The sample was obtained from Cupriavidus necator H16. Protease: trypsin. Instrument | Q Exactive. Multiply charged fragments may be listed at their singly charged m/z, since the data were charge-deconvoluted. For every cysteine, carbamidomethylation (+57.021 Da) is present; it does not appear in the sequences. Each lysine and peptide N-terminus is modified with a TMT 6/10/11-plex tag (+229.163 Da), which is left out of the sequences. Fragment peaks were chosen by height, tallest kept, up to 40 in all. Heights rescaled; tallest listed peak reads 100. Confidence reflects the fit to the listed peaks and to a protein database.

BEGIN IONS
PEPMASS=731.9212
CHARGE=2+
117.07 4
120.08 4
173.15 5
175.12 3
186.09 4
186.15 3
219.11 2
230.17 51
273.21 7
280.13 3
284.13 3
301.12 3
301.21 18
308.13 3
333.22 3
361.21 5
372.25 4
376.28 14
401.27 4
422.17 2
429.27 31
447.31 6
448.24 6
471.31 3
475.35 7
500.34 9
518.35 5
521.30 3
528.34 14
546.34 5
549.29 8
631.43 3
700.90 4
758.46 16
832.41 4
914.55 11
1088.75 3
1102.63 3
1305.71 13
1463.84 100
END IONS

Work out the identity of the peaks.
cleaved tag 230.17
a1 333.22
b1 361.21
y1 376.28
y2 447.31
b2 448.24
y3-18 500.34
y3 518.35
a3 521.30
b3 549.29
y4 631.43
b6 832.41
y7 914.55
y9 1102.63

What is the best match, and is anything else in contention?
  MSTPGEIAAK: confident